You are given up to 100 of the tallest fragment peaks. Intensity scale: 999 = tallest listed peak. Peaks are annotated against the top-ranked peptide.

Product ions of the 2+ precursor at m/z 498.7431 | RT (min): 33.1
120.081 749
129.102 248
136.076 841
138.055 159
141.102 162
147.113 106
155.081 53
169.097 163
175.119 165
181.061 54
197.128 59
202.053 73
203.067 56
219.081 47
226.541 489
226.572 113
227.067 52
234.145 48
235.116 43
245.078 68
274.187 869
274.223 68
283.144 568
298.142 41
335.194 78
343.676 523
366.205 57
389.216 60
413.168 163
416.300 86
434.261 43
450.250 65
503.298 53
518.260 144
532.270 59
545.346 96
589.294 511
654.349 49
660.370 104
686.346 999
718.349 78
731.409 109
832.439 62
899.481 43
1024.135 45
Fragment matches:
y(1) +R	175.119
y(2) +V	274.187
y(3) +D	389.216
y(4) +E	518.260
y(5) +A	589.294
y(6) +P	686.346
y(6)²⁺	343.676
a(2)	283.144
int(PA-CO)	141.102
int(PA)	169.097
int(ED-H2O)	227.067
int(ED)	245.078
int(PAE)	298.142
int(PAED)	413.168
immonium F	120.081
immonium Y	136.076
Candidates, best first: {"FYPAEDVR": "99%"}
Formula: C46H65N11O14; Theoretical neutral mass: 995.4712 Da; Mass error: +0.4 ppm; Bond coverage: 6 of 7; Neutral mass: 995.472 Da

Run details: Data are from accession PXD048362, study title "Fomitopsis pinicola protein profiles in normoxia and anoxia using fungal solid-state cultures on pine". In terms of species, the sample is from Fomitopsis pinicola. Peptides were generated by digestion with trypsin. Measurements were performed with Orbitrap Exploris 480 as the instrument.